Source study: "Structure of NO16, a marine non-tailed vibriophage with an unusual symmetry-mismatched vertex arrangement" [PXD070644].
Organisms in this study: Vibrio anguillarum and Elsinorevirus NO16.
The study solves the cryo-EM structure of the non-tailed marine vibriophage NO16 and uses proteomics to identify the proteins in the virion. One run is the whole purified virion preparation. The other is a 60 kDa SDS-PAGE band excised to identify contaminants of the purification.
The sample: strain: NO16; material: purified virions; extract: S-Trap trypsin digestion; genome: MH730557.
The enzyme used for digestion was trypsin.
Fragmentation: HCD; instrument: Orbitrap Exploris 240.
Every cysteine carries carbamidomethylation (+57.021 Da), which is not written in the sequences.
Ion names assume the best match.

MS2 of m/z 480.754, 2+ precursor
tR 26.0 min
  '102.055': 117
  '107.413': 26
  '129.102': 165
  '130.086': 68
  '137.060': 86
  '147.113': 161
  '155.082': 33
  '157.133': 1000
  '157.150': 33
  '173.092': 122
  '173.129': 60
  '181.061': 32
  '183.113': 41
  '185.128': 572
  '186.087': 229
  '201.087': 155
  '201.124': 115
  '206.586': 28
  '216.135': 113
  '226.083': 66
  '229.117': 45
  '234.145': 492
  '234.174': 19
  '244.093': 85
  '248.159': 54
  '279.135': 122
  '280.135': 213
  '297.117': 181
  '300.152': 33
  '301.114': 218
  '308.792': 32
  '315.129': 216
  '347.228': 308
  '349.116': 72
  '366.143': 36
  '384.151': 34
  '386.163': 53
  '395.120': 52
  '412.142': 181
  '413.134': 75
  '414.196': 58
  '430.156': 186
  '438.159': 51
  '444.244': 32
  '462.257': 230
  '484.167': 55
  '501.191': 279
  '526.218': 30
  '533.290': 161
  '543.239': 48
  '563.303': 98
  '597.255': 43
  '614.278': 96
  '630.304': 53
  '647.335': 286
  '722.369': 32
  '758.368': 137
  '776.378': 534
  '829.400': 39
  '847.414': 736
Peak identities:
m/z 147.11: y1 +K
m/z 234.15: y2 +S
m/z 347.23: y3 +I
m/z 462.26: y4 +D
m/z 533.29: y5 +A
m/z 647.34: y6 +N
m/z 776.38: y7 +E
m/z 847.41: y8 +A
m/z 185.13: b2 +IA
m/z 614.28: b6
m/z 129.10: y1-H2O
m/z 130.09: y1-NH3
m/z 216.14: y2-H2O
m/z 444.24: y4-H2O
m/z 630.30: y6-NH3
m/z 758.37: y7-H2O
m/z 829.40: y8-H2O
m/z 597.26: b6-NH3
m/z 157.13: a2
m/z 173.09: internal AE-CO
m/z 173.13: internal IS-CO
m/z 183.11: internal IS-H2O
m/z 186.09: internal NA
m/z 201.09: internal AE
m/z 201.12: internal IS
m/z 226.08: internal EN-H2O
m/z 229.12: internal DI
m/z 244.09: internal EN
m/z 297.12: internal AEN-H2O
m/z 300.15: internal ADI
m/z 301.11: internal NAD
m/z 315.13: internal AEN
m/z 414.20: internal NADI
m/z 430.16: internal ENAD
m/z 102.06: Imm-E
Top candidate: IAENADISK
Estimated probability: 99%
Elemental formula: C40H69N11O16
Calculated mass: 959.4924 Da
Matched intensity: 80%
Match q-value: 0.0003
Stretches of unproven order: none